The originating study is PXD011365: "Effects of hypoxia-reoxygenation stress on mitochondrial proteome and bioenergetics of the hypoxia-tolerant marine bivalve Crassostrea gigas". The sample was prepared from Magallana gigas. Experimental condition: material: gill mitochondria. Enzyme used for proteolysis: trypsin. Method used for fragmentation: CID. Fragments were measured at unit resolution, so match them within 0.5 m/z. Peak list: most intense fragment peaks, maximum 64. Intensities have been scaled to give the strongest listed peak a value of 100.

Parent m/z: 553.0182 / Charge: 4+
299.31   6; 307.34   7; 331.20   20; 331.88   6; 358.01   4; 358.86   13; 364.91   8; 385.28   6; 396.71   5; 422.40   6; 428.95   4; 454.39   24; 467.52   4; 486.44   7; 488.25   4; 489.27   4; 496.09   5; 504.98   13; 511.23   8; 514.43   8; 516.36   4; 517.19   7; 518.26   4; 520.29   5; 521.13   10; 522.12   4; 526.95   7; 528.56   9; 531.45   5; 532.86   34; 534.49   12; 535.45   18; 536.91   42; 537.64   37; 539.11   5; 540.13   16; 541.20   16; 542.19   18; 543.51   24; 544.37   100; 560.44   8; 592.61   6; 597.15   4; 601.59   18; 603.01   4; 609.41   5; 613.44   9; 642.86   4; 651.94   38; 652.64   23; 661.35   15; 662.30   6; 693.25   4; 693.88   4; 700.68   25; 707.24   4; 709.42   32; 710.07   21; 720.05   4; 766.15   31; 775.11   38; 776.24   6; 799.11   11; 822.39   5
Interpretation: IRDEM[+15.9949]MDTETEKTPLQQK
Match probability: 95%
Calculated monoisotopic mass: 2208.0402 Da
Precursor mass error: +1.6 ppm
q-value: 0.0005
Observed mass: 2208.044 Da
Order not fixed by the main ion series: I1-M5, T10-T13, L15-K18
Ion assignments:
  516.36 y4
  613.44 y5
  536.91 y9 2+
  601.59 y10 2+
  651.94 y11 2+
  709.42 y12 2+
  775.11 y13 2+
  661.35 b5
  331.20 b5 2+
  454.39 b7 2+
  504.98 b8 2+
  799.11 b13 2+
  532.86 b13 3+
  662.30 b5 iso1